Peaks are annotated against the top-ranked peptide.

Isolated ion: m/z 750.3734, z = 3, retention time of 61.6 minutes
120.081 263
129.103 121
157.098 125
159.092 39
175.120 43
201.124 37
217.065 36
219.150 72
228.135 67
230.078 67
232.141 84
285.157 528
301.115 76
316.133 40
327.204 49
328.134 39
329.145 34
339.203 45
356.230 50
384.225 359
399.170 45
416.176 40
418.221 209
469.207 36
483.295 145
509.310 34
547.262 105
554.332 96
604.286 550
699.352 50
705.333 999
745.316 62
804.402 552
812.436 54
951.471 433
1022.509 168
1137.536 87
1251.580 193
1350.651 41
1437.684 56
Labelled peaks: 175.120: y1; 232.141: y2; 418.221: y3; 547.262: y4; 604.286: y5; 705.333: y6; 804.402: y7; 951.471: y8; 1022.509: y9; 1137.536: y10; 1251.580: y11; 1350.651: y12; 1437.684: y13; 699.352: b6; 812.436: b7; 201.124: internal-LS; 228.135: internal-QV; 230.078: internal-ND; 301.115: internal-NDA; 327.204: internal-QVV; 329.145: internal-VND; 120.081: Imm-F; 159.092: Imm-W
Candidate sequences:
* (ac)-VQVVAC(cam)LSVNDAFVTGEWGR | 0.99
PTMs: acetylation on the N-terminus and carbamidomethylation on C6
Theoretical neutral mass: 2248.0947 Da
Precursor error: +1.7 ppm
Share of listed intensity explained: 69%
Bond coverage: 14 of 19
Species: Homo sapiens
Precursor neutral mass: 2248.098 Da
Order not shown by the fragments: V1-C6

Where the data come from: The biological material was derived from Homo sapiens. MS/MS fragmentation: HCD.